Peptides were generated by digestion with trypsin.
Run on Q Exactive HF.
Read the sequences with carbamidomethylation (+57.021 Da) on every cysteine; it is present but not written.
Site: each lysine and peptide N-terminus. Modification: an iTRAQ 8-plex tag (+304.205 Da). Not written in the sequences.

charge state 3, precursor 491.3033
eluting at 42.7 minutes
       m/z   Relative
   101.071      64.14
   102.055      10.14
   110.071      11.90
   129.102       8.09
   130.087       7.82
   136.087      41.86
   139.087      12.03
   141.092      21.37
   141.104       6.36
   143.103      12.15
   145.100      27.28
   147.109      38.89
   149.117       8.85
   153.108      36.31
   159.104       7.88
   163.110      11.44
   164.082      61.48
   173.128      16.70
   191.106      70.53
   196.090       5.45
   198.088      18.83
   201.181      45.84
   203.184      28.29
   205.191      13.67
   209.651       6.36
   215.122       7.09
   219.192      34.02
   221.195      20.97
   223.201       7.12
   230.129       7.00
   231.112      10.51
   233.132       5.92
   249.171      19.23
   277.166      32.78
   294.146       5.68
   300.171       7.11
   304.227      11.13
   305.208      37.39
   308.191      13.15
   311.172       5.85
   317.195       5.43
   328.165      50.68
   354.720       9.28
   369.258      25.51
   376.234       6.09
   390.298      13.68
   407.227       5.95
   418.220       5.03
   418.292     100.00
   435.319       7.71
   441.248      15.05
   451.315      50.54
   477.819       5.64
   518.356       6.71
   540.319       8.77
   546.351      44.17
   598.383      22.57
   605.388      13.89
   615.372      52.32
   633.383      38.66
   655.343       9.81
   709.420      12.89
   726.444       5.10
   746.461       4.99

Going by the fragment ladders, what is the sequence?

The precursor at m/z 491.3033 with charge 3+ has a neutral mass of 1470.888 Da.

y ions, from the C-terminus, starting at water plus a proton (19.018):
y1 451.315: +432.297 = K(+304.21)
y2 598.383: +147.068 = F
y3 726.444: +128.061 = Q
Step from the final y ion to the whole peptide (MH+): 745.45 = residues not identified by this step

The b ions, taken from the N-terminus, build up from a proton (1.007):
b1 418.292: +417.285 = L/I with the terminal +304.21
b2 546.351: +128.059 = Q
b3 633.383: +87.032 = S
b4 746.461: +113.078 = L/I
Gap from the last b ion to MH+ - H2O: 707.42 = residues not identified by this step

The peptide in the match is LQSIQFK, at 1470.902 Da by calculation. The mass differences alone cannot distinguish L from I.

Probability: 99%
Marked peaks:
mz,ion
101.071,immonium Q
305.208,intact tag
390.298,a1+
418.292,b1+
451.315,y1+
518.356,a2+
546.351,b2+
598.383,y2+
605.388,a3+
615.372,b3-H2O+
633.383,b3+
709.420,y3-NH3+
726.444,y3+
746.461,b4+